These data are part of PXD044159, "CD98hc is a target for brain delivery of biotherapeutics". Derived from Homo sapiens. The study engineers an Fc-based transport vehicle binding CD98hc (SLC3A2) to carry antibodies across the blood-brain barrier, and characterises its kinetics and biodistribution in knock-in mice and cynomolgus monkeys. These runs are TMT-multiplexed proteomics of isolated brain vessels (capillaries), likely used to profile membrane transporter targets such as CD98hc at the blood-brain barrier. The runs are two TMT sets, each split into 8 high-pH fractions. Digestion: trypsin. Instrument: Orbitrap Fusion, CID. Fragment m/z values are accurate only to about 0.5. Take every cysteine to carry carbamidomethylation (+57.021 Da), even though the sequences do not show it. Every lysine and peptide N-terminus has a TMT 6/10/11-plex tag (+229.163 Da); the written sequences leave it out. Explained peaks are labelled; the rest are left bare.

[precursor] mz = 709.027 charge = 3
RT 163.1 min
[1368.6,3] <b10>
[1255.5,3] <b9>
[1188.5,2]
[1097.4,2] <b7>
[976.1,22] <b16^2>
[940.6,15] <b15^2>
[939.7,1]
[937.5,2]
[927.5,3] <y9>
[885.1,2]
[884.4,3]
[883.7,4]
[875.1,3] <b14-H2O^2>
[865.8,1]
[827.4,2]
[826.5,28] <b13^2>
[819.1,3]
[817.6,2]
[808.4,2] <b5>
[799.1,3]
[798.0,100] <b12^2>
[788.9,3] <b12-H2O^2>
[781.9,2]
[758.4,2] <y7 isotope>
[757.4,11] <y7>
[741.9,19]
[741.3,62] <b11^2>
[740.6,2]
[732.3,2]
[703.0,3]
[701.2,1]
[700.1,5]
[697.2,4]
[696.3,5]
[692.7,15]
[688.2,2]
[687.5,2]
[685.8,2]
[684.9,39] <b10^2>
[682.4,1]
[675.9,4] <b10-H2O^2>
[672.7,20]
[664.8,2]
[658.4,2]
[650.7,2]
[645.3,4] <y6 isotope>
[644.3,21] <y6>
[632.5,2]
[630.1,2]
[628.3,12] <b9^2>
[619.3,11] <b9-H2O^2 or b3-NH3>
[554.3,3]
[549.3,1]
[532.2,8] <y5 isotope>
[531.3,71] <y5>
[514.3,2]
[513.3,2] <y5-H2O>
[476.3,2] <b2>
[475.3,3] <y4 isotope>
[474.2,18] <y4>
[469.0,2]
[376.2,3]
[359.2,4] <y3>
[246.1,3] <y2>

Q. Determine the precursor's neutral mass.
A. 2124.059 Da, which is the difference m/z − 1.00728 multiplied by 3.

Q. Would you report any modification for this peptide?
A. Modifications to report: none.

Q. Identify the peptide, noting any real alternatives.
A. {"VFCGDECTGLLLGDLAR": "very strong"}

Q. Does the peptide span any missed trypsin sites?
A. No missed sites.

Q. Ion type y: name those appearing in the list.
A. y2, y3, y4, y5, y6, y7 and y9.